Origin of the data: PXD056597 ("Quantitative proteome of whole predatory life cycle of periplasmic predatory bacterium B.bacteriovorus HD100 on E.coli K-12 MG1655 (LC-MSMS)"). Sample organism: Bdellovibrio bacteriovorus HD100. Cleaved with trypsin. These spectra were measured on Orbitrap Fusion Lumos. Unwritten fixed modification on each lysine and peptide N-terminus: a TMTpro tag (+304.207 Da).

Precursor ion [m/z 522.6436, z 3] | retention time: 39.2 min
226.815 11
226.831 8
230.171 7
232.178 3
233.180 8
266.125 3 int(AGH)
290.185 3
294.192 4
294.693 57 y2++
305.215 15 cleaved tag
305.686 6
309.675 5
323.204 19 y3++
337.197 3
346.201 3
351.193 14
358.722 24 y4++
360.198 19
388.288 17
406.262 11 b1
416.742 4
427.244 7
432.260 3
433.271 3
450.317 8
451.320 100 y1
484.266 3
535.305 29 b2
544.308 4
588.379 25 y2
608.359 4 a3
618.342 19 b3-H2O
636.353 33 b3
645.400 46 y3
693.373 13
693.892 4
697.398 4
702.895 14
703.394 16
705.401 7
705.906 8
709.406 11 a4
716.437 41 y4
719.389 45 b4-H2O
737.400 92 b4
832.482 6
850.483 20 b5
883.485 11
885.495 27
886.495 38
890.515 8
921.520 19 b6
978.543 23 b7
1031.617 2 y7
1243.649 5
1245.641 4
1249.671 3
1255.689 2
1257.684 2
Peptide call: TETTIAGHK - 99%
Modified residues: only the fixed ones | Chemical formula: C56[13C]14H118N14[15N]4O21 | Precursor mass error: +1.3 ppm | Matched intensity: 67% | Bond coverage: 8 of 8 | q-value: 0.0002 | Neutral mass: 1564.909 Da